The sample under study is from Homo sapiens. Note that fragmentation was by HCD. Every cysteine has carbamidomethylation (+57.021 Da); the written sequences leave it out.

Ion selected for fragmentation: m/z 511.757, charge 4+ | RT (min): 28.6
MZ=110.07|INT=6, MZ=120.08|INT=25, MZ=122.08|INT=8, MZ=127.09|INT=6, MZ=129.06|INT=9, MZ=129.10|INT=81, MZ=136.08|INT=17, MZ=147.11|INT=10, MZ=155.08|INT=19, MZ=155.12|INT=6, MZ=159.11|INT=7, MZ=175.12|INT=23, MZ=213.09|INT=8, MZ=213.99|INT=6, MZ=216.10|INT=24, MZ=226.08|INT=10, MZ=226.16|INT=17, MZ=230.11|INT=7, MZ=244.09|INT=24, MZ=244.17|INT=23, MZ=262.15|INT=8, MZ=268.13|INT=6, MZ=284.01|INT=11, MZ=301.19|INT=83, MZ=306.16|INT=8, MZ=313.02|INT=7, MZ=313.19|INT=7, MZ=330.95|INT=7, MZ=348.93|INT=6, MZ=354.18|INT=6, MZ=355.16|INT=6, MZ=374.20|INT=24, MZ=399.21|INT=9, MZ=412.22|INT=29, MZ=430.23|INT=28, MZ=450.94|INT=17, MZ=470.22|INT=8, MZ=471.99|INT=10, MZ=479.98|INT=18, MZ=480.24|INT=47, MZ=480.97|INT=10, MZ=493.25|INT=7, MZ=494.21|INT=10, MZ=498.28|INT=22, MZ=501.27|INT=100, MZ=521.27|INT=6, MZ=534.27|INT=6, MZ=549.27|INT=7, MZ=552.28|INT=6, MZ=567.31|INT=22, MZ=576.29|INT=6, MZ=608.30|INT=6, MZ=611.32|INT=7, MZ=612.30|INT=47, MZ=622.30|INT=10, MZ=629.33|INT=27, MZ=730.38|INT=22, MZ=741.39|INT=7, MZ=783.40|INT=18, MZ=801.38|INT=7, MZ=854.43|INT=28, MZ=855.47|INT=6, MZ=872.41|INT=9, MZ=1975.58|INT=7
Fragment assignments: 127.09 (internal-GP-CO); 129.10 (y1-H2O); 147.11 (y1); 155.08 (internal-GP); 216.10 (a2); 226.08 (b2-H2O); 226.16 (y2-H2O); 230.11 (internal-TQ); 244.09 (b2); 244.17 (y2); 301.19 (y3); 306.16 (y6-H2O++); 313.19 (internal-KPS); 354.18 (b3-H2O); 355.16 (b3-NH3); 412.22 (y4-H2O); 430.23 (y4); 493.25 (y10-H2O++); 501.27 (y5); 521.27 (b9++); 611.32 (y6-H2O); 612.30 (y6-NH3); 622.30 (b11++); 629.33 (y6); 730.38 (y7); 783.40 (y8-H2O); 854.43 (y9-H2O)
Proposed peptides:
1) NEKPSKEEVMAATQAEGPK | very strong
Modifications: none
Elemental formula: C85H142N24O32S
Monoisotopic mass: 2042.9943 Da
Source protein: Peptidylprolyl isomerase domain and WD repeat-containing protein 1 (PPWD1, Q96BP3)
Position in protein: 470-488
Protein's organism: Homo sapiens
Measured neutral mass: 2042.999 Da
Residues whose order the peaks leave open: N1-E2, K3-V9, M10-A11